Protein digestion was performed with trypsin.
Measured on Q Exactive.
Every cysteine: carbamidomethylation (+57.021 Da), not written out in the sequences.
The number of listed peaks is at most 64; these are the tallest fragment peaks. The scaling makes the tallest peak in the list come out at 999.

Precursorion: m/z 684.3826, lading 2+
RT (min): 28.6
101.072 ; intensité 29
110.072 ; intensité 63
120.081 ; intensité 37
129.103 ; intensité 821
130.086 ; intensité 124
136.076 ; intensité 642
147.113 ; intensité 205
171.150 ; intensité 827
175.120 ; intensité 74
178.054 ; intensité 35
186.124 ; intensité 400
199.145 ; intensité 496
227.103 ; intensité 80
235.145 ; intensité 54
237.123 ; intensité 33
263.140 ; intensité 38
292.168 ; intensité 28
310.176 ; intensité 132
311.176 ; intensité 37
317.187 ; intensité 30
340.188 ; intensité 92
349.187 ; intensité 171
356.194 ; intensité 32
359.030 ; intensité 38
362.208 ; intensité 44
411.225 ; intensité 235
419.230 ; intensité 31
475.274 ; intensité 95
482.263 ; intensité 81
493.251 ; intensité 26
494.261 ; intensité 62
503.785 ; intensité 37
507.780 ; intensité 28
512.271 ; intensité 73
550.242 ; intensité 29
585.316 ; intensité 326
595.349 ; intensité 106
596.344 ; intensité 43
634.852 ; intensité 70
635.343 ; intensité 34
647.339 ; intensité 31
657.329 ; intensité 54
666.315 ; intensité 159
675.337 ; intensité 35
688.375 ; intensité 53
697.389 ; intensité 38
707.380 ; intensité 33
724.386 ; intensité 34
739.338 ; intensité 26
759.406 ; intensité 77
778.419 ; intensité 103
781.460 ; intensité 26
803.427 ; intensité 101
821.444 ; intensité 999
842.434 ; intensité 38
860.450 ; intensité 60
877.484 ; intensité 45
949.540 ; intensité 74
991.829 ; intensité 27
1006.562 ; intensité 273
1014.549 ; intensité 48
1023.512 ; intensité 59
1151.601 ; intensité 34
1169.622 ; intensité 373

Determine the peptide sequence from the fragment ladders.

The precursor m/z of 684.3826 at charge 2+ translates to a neutral mass of 1366.751 Da.

y ions, from the C-terminus, starting at water plus a proton (19.018):
y1 147.113: +128.095 = K
y2 310.176: +163.063 = Y
y3 411.225: +101.049 = T
y4 482.263: +71.038 = A
y5 595.349: +113.086 = L/I
y6 724.386: +129.037 = E
y7 821.444: +97.058 = P
y8 949.540: +128.096 = K
y9 1006.562: +57.022 = G
y10 1169.622: +163.060 = Y
Remainder from the last y ion to MH+: 198.14 = a mass that would fit V + V

b series, read from the N-terminus, starting from a proton (1.007):
b2 199.145: +198.138 = a mass that would fit V + V
b3 362.208: +163.063 = Y
b4 419.230: +57.022 = G

Sequence with mass gaps: <gap 198.138>YGKPELATYK. L is written for L/I.

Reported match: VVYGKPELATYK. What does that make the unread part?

VV accounts for the 198.138 gap (calc. 198.137).
The whole peptide comes to 1366.750 Da, against 1366.751 measured.

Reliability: confident, 99%
Identified fragments:
| m/z | ion |
|---|---|
| 147.113 | y1 +K |
| 310.176 | y2 +Y |
| 411.225 | y3 +T |
| 482.263 | y4 +A |
| 595.349 | y5 +L |
| 724.386 | y6 +E |
| 821.444 | y7 +P |
| 949.540 | y8 +K |
| 475.274 | y8^2 |
| 1006.562 | y9 +G |
| 503.785 | y9^2 |
| 1169.622 | y10 +Y |
| 585.316 | y10^2 |
| 634.852 | y11^2 +V |
| 199.145 | b2 +VV |
| 362.208 | b3 +Y |
| 419.230 | b4 +G |
| 129.103 | y1-H2O |
| 130.086 | y1-NH3 |
| 292.168 | y2-H2O |
| 803.427 | y7-H2O |
| 171.150 | a2 |
| 186.124 | internal-GK |
| 227.103 | internal-PE |
| 235.145 | internal-VY-CO |
| 263.140 | internal-VY |
| 340.188 | internal-PEL |
| 349.187 | internal-YGK |
| 512.271 | internal-PELAT |
| 675.337 | internal-PELATY |
| 136.076 | imm(Y) |